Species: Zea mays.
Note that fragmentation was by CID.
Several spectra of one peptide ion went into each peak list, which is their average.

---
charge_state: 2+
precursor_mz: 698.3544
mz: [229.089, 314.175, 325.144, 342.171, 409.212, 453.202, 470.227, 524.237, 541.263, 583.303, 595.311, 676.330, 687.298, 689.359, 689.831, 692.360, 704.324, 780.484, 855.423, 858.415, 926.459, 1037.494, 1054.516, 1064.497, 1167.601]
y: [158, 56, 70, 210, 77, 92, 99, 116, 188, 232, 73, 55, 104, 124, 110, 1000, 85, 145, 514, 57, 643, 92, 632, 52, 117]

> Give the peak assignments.
409.212: y3 | 595.311: y5 | 692.360: y6 | 855.423: y7 | 926.459: y8 | 1054.516: y9 | 1167.601: y10 | 229.089: b2 | 342.171: b3 | 470.227: b4 | 541.263: b5 | 704.324: b6 | 1037.494: y9-NH3 | 325.144: b3-NH3 | 453.202: b4-NH3 | 524.237: b5-NH3 | 687.298: b6-NH3 | 314.175: a3 | 676.330: a6 | 689.831: precursor-NH3++

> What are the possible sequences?
NNIQAYPSVSFR (confidence 0.99)

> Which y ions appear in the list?
y3, y5, y6, y7, y8, y9 and y10.

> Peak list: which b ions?
b2, b3, b4, b5 and b6.